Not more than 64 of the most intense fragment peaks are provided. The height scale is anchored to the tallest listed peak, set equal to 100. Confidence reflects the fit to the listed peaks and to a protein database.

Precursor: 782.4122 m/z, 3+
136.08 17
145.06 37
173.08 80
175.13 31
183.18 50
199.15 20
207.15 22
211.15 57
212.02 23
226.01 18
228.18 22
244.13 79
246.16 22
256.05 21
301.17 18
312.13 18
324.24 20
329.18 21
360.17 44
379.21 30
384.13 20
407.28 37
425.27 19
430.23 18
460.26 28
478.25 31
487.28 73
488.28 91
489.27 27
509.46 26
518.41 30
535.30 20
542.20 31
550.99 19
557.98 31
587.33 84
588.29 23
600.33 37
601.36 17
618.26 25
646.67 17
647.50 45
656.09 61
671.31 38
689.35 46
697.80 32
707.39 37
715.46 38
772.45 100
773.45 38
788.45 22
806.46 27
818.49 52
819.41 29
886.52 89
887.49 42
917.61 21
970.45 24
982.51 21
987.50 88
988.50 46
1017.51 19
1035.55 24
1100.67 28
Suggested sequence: TAAYAGTAVQTPILTNGQVQNAR [99%]
Monoisotopic mass: 2344.2135 Da | Share of listed intensity explained: 66% | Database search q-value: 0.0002 | Neutral mass: 2344.215 Da | Order not fixed by the main ion series: T1-A2, T7-A8, Q10-T11, P12-I13
Ion assignments:
y1: 175.13
y2: 246.16
y3: 360.17
y4: 488.28
y5: 587.33
y6: 715.46
y7: 772.45
y8: 886.52
y9: 987.50
y10: 1100.67
y10++: 550.99
y12++: 656.09
b2: 173.08
b3: 244.13
b4: 407.28
b5: 478.25
b6: 535.30
b8: 707.39
b9: 806.46
b11: 1035.55
b11++: 518.41
y2-H2O: 228.18
b5-H2O: 460.26
b7-H2O: 618.26
b8-H2O: 689.35
b9-H2O: 788.45
b11-H2O: 1017.51
b11-H2O++: 509.46
b12-H2O++: 557.98
a2: 145.06
y9-NH3 or y19++: 970.45
Y immonium: 136.08
y4 M+1: 489.27
y5 M+1: 588.29
y7 M+1: 773.45
y8 M+1: 887.49
y9 M+1: 988.50

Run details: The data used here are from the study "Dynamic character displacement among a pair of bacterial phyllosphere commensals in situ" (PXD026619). The study covers Rhizobium sp. Leaf68 and Sphingomonas sp. Leaf257. The digestion used trypsin. Acquisition: HCD on Orbitrap Fusion. Expect fragment mass errors of up to 0.5 m/z.